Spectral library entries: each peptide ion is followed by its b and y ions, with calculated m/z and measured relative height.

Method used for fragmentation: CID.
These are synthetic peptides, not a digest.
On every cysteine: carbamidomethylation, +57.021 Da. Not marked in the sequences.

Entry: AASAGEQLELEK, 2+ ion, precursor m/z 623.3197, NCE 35
230.114;6.4 (b3)
276.155;12.0 (y2)
301.151;6.0 (b4)
358.172;5.8 (b5)
389.239;37.4 (y3)
444.737;1.5 (y7²⁺)
473.248;6.2 (y8²⁺)
487.215;8.8 (b6)
508.767;12.7 (y9²⁺)
518.282;43.5 (y4)
552.283;100.0 (y10²⁺)
587.801;6.7 (y11²⁺)
615.273;16.1 (b7)
631.366;20.8 (y5)
728.357;23.8 (b8)
759.425;29.8 (y6)
857.400;26.4 (b9)
888.467;27.4 (y7)
945.489;95.0 (y8)
970.484;14.6 (b10)
1016.526;25.0 (y9)
1099.527;25.9 (b11)
1103.558;21.5 (y10)
1174.595;0.2 (y11)

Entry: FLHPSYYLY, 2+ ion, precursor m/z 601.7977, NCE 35
182.081;18.2 (y1)
261.160;0.2 (b2)
295.165;11.3 (y2)
398.219;6.3 (b3)
454.719;3.6 (b7²⁺)
458.229;4.6 (y3)
495.271;0.1 (b4)
511.261;68.2 (b8²⁺)
528.263;0.2 (y8²⁺)
582.303;1.8 (b5)
621.292;0.6 (y4)
745.367;6.8 (b6)
805.377;6.5 (y6)
908.430;27.8 (b7)
942.436;0.8 (y7)
1021.514;100.0 (b8)

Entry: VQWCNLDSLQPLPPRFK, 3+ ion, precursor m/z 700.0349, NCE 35
228.134;5.4 (b2)
274.171;0.2 (y4²⁺)
294.181;0.1 (y2)
322.698;3.2 (y5²⁺)
379.240;0.1 (y6²⁺)
414.214;1.9 (b3)
427.766;3.4 (y7²⁺)
450.282;0.3 (y3)
491.795;0.6 (y8²⁺)
547.335;1.9 (y4)
548.337;0.4 (y9²⁺)
574.244;0.8 (b4)
591.853;2.0 (y10²⁺)
644.388;5.9 (y5)
649.367;2.9 (y11²⁺)
705.909;0.2 (y12²⁺)
757.472;0.6 (y6)
762.930;4.6 (y13²⁺)
801.371;0.7 (b6)
842.946;10.2 (y14²⁺)
854.525;7.2 (y7)
902.962;1.2 (b15²⁺)
916.398;1.0 (b7)
935.985;100.0 (y15²⁺)
976.496;0.1 (b16²⁺)
982.583;1.1 (y8)
1000.015;0.9 (y16²⁺)
1003.430;0.5 (b8)
1095.667;0.1 (y9)
1116.514;0.9 (b9)
1182.699;0.5 (y10)
1244.573;1.5 (b10)
1454.710;0.5 (b12)